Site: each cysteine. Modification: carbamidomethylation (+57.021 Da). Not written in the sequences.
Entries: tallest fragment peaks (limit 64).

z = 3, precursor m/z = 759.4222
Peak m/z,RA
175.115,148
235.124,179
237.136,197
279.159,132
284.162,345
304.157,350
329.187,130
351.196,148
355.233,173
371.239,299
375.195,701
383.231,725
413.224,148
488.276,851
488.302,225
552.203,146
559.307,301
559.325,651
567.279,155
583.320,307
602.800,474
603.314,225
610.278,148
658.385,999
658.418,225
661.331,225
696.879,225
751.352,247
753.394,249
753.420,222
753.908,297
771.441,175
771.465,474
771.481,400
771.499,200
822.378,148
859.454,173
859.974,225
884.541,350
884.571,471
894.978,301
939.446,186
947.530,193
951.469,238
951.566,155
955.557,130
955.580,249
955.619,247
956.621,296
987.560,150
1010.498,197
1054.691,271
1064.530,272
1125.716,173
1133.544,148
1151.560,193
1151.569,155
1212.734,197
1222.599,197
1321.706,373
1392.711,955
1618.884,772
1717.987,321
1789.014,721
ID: SPVVPGANDNLSAVALLVALAER 0.99
Modified residues: none; Calculated mass: 2275.2536 Da; Precursor mass error: -3.9 ppm; Share of listed intensity explained: 52%; Backbone bonds with an ion: 14 of 22; Order taken from the database: S1-V3, P5-N10, E22-R23
Ions assigned: [(304.157, "y2"), (375.195, "y3"), (488.276, "y4"), (559.325, "y5"), (658.385, "y6"), (771.465, "y7"), (884.571, "y8"), (955.580, "y9"), (1125.716, "y11"), (1212.734, "y12"), (947.530, "y19(2+)"), (284.162, "b3"), (383.231, "b4"), (951.469, "b10"), (1064.530, "b11"), (1151.569, "b12"), (1222.599, "b13"), (1392.711, "b15"), (1618.884, "b17"), (1789.014, "b19"), (1133.544, "b12-18"), (355.233, "a4"), (753.420, "prec-18(3+)")]

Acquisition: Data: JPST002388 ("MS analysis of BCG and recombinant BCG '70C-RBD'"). Conditions of this sample: organism: Mycobacterium bovis BCG; medium: Sauton medium; extract: SDS-PAGE gel band, in-gel trypsin digest. The digestion used trypsin. MS used: TripleTOF 5600.